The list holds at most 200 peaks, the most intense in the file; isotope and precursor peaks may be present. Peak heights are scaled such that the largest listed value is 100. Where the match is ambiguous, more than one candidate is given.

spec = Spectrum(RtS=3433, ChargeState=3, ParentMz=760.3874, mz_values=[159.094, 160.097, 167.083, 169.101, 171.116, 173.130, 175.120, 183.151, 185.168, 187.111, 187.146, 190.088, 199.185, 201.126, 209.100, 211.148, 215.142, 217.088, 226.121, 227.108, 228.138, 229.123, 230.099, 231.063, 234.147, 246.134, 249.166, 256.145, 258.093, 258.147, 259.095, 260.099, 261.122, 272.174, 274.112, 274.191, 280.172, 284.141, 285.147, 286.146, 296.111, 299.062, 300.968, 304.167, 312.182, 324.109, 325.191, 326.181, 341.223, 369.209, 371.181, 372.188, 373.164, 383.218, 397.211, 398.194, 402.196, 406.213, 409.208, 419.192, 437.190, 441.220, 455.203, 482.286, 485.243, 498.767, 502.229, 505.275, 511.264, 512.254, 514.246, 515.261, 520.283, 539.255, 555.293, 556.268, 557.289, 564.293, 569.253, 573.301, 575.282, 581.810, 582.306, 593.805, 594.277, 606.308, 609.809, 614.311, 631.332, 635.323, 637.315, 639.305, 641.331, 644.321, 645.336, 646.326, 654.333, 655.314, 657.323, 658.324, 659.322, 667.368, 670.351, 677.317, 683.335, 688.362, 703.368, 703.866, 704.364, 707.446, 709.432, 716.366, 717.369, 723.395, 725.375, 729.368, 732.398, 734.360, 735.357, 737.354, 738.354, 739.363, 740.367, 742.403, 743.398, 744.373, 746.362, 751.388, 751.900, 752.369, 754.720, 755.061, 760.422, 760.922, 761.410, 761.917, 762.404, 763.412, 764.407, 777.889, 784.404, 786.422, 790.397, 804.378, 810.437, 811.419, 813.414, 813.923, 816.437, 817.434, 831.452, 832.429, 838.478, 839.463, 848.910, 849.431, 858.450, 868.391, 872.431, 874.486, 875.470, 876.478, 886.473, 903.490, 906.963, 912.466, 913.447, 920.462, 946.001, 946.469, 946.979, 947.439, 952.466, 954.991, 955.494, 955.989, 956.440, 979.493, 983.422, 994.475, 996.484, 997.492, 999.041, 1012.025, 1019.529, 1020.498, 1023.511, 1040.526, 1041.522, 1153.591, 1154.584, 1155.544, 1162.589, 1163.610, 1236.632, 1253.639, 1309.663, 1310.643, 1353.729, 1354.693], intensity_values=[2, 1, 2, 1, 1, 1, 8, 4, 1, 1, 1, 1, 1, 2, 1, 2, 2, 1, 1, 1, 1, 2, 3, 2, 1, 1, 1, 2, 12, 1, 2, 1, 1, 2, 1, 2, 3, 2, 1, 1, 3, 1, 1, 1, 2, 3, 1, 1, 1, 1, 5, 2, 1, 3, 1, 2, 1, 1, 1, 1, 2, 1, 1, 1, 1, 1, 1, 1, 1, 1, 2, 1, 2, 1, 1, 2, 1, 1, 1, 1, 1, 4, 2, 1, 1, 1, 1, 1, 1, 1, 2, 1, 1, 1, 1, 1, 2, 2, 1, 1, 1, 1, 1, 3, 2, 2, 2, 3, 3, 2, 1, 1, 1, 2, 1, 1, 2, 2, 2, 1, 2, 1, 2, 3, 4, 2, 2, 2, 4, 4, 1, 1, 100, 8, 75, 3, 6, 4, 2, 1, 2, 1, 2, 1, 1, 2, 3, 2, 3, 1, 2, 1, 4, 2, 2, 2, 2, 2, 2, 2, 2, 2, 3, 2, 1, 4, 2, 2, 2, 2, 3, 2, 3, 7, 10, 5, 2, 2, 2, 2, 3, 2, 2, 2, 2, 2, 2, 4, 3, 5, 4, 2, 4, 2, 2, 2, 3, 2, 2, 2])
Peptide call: PC[Carbamidomethyl]LPWNSATVLQQTYHAHR (confidence 0.99)
Modifications: carbamidomethylation on C2
Elemental formula: C101H151N31O28S
Monoisotopic mass: 2278.1066 Da
Precursor mass error: +14.8 ppm
Matched intensity: 18%
Bond coverage: 13 of 18
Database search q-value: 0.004
Protein match: Urokinase-type plasminogen activator (PLAU, P00749)
Observed mass: 2278.140 Da
Marked peaks:
- y1, 175.120
- y2, 312.182
- y3, 383.218
- y4, 520.283
- y5, 683.335
- y6, 784.404
- y7, 912.466
- y8, 1040.526
- y9, 1153.591
- y11, 1353.729
- y14(2+), 813.414
- y16(2+), 954.991
- b2, 258.093
- b3, 371.181
- y8-NH3(2+), 512.254
- y12-H2O(2+), 703.866
- y12-NH3(2+), 704.364
- y16-NH3(2+), 946.469
- a2, 230.099
- precursor-NH3(3+), 754.720
- internal-VLQ, 341.223
- Imm-W, 159.094
- b2 M+1, 259.095
- b3 M+1, 372.188
- precursor-NH3(3+) M+1, 755.061
- y14(2+) M+1, 813.923
- y16-NH3(2+) M+1, 946.979
- y16(2+) M+1, 955.494
- y16(2+) M+2, 955.989
- y8 M+1, 1041.522

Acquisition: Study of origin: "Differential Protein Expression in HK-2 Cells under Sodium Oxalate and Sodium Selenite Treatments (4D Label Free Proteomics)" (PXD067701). The sample material stems from Homo sapiens. Experimental condition: strain: HK-2; material: cells. Digestion was done with trypsin. Instrument: Q Exactive; fragmentation: HCD.